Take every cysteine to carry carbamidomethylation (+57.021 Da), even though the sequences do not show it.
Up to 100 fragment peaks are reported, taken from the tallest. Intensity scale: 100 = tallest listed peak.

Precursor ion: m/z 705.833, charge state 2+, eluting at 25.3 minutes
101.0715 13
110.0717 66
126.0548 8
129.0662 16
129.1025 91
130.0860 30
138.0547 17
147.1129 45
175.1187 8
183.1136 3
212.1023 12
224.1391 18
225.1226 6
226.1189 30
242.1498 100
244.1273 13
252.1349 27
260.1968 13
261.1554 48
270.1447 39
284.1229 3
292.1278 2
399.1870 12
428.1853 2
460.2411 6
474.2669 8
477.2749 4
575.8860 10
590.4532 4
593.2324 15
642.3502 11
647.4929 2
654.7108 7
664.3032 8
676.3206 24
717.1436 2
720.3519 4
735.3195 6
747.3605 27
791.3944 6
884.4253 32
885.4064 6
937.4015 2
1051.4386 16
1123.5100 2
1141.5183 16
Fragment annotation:
101.0715  immonium Q
110.0717  immonium H
129.0662  a1
129.1025  y1-18
130.0860  y1-17
147.1129  y1
242.1498  a2
244.1273  y2-17
252.1349  b2-18
261.1554  y2
270.1447  b2
399.1870  b3
474.2669  y4
664.3032  b5
676.3206  y6
747.3605  y7
884.4253  y8
937.4015  b8
1051.4386  b9
1123.5100  y10-18
1141.5183  y10
Sequence: (+42.01)-NIEQHASDNVNK
Confidence in the match: 90%
Not ruled out: none in contention
Modifications: acetylation on the N-terminus
Cleavages seen: 9 of 11
Residues the ladder does not order: N1-I2, S7-D8

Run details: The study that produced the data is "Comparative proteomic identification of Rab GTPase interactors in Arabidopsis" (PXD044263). Species: Arabidopsis thaliana. Recorded for this sample: strain: Col-0; material: roots; treatment: naphthyl acetic acid; dose: 5 µM; time: 3 days after treatment (17 days growth); medium: 0.3x Murashige and Skoog, 1% sucrose, liquid; extract: anti-GFP co-immunoprecipitation of crosslinked microsomes. Digestion: trypsin. Spectrometer: Q Exactive.